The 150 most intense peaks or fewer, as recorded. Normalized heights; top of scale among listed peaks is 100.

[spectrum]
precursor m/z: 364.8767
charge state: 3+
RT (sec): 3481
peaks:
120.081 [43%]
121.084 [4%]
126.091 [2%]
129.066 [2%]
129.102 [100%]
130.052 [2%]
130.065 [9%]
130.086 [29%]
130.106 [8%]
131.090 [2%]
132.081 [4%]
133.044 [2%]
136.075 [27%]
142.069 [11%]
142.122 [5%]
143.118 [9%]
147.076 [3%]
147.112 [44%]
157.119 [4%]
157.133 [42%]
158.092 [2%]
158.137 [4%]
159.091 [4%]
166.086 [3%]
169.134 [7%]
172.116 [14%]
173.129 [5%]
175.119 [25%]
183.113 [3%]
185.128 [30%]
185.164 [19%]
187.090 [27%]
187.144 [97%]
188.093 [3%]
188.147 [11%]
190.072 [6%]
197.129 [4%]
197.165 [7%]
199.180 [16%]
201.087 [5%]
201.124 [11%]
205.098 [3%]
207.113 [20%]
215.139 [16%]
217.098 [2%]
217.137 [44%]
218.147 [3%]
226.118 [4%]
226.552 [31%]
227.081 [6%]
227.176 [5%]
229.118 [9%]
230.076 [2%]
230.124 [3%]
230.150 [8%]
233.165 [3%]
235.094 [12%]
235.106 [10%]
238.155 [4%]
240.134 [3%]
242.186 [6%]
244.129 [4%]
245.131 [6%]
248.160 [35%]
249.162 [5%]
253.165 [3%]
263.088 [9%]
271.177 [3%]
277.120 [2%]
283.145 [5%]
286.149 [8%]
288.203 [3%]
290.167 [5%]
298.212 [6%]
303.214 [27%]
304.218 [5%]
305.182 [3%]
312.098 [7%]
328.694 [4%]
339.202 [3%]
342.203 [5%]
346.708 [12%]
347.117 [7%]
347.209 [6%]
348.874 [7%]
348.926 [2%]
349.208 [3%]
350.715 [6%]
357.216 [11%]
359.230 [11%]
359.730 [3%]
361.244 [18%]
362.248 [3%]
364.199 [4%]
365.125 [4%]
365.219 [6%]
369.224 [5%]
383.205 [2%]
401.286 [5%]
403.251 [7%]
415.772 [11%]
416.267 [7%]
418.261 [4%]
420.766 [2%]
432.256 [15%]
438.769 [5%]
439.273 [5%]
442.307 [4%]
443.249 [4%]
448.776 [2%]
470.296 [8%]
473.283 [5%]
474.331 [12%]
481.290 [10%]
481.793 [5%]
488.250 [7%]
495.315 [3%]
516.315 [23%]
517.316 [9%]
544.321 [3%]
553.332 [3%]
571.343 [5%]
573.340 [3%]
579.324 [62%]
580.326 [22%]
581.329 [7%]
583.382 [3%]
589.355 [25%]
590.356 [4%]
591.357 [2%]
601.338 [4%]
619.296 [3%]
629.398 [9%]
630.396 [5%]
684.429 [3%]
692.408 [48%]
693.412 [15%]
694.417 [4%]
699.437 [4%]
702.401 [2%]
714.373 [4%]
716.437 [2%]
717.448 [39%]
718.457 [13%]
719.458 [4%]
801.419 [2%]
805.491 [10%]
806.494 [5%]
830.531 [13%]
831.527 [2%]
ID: MMLKDILTK
Estimated confidence: 0.99
Mods: none | Calculated monoisotopic mass: 1091.6083 Da | Precursor mass error: -0.0 ppm | Explained intensity: 30% | Bond coverage: 8 of 8 | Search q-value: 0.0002
Peak identities: 129.102 -> y1-H2O; 130.086 -> y1-NH3; 131.090 -> y1-NH3 iso1; 147.112 -> y1; 230.150 -> y2-H2O; 235.094 -> a2; 248.160 -> y2; 249.162 -> y2 iso1; 263.088 -> b2; 342.203 -> DIL internal; 350.715 -> y6-NH3++; 357.216 -> LKD internal; 359.230 -> y6++; 359.730 -> y6++ iso1; 361.244 -> y3; 362.248 -> y3 iso1; 415.772 -> y7++; 443.249 -> DILT internal; 470.296 -> LKDI internal; 474.331 -> y4; 481.290 -> y8++; 481.793 -> y8++ iso1; 488.250 -> MLKD internal; 571.343 -> y5-H2O; 589.355 -> y5; 590.356 -> y5 iso1; 591.357 -> y5 iso2; 619.296 -> b5; 699.437 -> y6-H2O; 714.373 -> b6-H2O; 717.448 -> y6; 718.457 -> y6 iso1; 719.458 -> y6 iso2; 830.531 -> y7; 831.527 -> y7 iso1

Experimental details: The analysed material came from Fervidobacterium pennivorans DSM 9078. Sample details: strain: DSM 9078; genome: CP003260. Digestion was done with trypsin. Which instrument? Orbitrap Exploris 480.